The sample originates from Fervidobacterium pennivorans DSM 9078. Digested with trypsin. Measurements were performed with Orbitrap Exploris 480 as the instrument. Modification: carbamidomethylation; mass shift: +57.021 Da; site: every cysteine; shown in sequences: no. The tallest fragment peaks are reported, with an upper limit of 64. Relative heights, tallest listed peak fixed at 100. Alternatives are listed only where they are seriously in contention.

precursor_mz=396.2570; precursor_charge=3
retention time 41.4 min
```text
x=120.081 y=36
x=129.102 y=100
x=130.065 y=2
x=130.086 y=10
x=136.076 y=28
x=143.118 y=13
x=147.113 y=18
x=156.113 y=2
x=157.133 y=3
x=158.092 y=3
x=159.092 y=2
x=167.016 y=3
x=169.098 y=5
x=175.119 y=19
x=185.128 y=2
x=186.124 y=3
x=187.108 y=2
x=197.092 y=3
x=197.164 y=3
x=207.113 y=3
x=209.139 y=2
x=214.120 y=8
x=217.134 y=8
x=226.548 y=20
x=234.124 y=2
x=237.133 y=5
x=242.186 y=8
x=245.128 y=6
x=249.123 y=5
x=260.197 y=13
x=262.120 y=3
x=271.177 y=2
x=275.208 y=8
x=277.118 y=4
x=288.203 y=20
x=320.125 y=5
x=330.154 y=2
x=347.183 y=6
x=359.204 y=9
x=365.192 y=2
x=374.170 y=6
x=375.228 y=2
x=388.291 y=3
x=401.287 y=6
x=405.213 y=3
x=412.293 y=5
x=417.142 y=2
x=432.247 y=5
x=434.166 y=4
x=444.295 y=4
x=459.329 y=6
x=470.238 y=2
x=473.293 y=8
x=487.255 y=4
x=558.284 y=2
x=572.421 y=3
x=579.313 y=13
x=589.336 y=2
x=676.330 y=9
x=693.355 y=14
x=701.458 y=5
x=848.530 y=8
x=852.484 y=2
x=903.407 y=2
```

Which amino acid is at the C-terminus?
K, lysine.

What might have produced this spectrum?
#1 LKPFEIAIKK: high, 99%

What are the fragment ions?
{"imm F": 120.081, "y1-H2O": 129.102, "y1-NH3": 130.086, "y1": 147.113, "b2": 242.186, "y2": 275.208, "int PFE": 374.170, "y3": 388.291, "y4": 459.329, "y8++": 473.293, "int PFEI": 487.255, "y5": 572.421, "y6": 701.458, "y7": 848.530}

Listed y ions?
y1, y2, y3, y4, y5, y6, y7 and y8.

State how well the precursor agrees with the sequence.
By calculation the m/z is 396.2568, which means an error of +0.5 ppm.

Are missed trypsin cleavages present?
The missed-cleavage count is 1, with no cut after K9.